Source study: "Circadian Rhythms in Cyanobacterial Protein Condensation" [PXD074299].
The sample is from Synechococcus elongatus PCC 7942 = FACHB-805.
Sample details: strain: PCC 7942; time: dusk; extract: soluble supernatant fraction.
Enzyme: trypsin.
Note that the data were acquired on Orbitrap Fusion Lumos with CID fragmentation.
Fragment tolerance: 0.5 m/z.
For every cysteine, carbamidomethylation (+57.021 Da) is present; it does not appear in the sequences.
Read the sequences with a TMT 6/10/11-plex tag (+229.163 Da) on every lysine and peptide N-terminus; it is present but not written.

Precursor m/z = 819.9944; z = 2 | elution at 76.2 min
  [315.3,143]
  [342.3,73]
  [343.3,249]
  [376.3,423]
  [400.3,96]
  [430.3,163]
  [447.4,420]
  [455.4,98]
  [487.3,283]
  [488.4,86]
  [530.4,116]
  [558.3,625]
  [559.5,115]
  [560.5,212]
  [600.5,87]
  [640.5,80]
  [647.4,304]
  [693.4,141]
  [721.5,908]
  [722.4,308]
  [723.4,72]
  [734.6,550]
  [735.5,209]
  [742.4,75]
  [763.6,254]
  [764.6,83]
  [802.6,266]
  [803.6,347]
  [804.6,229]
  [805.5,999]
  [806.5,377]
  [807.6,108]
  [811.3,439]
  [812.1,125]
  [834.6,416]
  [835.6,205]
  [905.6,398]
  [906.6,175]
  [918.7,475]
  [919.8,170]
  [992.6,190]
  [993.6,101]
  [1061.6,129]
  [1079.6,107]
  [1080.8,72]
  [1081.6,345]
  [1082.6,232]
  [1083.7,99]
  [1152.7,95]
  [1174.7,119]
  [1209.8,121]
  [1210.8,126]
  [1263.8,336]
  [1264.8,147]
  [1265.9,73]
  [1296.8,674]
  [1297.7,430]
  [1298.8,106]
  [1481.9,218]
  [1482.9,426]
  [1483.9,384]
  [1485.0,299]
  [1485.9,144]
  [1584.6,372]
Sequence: ISGAYIASSLAK
Confidence: almost certain
Not ruled out: nothing close
Theoretical neutral mass: 1637.9758 Da
Precursor error: -0.9 ppm
Explained intensity: 73%
Bonds covered: 11 of 11
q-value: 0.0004
Order not fixed by the main ion series: none
Peak identities: a1 = 315.3 | b1 = 343.3 | y1 = 376.3 | b2 = 430.3 | y2 = 447.4 | b3 = 487.3 | b3 iso1 = 488.4 | a4 = 530.4 | b4 = 558.3 | b4 iso1 = 559.5 | y3 = 560.5 | y4 = 647.4 | a5 = 693.4 | b5 = 721.5 | b5 iso1 = 722.4 | y5 = 734.6 | y5 iso1 = 735.5 | y6 = 805.5 | y6 iso1 = 806.5 | precursor-18(2+) = 811.3 | b6 = 834.6 | b6 iso1 = 835.6 | b7 = 905.6 | b7 iso1 = 906.6 | y7 = 918.7 | y7 iso1 = 919.8 | b8 = 992.6 | b8 iso1 = 993.6 | b9-18 = 1061.6 | b9 = 1079.6 | y8 = 1081.6 | y8 iso1 = 1082.6 | y9 = 1152.7 | b10-18 = 1174.7 | y10 = 1209.8 | b11 = 1263.8 | b11 iso1 = 1264.8 | y11 = 1296.8 | y11 iso1 = 1297.7